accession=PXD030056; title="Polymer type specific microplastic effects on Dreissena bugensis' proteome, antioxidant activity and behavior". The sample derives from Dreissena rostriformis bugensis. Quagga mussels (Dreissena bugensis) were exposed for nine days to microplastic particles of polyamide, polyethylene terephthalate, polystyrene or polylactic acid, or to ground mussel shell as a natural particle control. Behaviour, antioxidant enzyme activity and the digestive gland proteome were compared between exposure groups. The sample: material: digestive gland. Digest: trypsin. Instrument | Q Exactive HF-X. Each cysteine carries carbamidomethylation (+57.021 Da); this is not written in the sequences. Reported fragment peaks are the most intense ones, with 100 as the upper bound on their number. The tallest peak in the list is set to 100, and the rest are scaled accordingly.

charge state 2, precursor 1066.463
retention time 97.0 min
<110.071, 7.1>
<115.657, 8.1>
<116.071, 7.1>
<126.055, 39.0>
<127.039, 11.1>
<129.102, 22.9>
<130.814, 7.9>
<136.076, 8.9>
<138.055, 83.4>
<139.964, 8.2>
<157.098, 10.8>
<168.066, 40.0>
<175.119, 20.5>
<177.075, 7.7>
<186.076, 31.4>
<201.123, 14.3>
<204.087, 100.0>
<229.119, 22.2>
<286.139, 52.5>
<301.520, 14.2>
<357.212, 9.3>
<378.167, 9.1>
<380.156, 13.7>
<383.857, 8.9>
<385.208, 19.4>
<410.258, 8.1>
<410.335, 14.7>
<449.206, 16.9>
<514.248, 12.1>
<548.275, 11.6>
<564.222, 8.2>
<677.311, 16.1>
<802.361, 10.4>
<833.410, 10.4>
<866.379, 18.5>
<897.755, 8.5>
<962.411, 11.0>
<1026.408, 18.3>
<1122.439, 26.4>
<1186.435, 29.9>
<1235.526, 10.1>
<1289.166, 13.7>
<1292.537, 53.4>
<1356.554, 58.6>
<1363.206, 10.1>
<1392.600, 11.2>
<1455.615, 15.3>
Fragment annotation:
- 136.076: imm Y
- 175.119: y(1)
- 201.123: a(2)
- 229.119: b(2)
- 286.139: b(3)
- 357.212: a(4)
- 385.208: b(4)
- 449.206: int GVEY
- 514.248: b(5)
- 677.311: b(6)
- 833.410: b(8)
- 866.379: y(8)
- 962.411: y(9)-CH4SO
- 1026.408: y(9)
- 1122.439: y(10)-CH4SO
- 1186.435: y(10)
- 1235.526: y(11)-CH4SO
- 1292.537: y(12)-CH4SO
- 1356.554: y(12)
- 1455.615: y(13)
Best candidate: DLGVEYVGLCCGNSANM[+15.9949]TR
Probability correct: 0.99
PTMs: oxidation on M17
Calculated mass: 2130.9133 Da
Bond coverage: 11 of 18
Source protein: Hcy-binding domain-containing protein (DPMN_160246, A0A9D4INK9)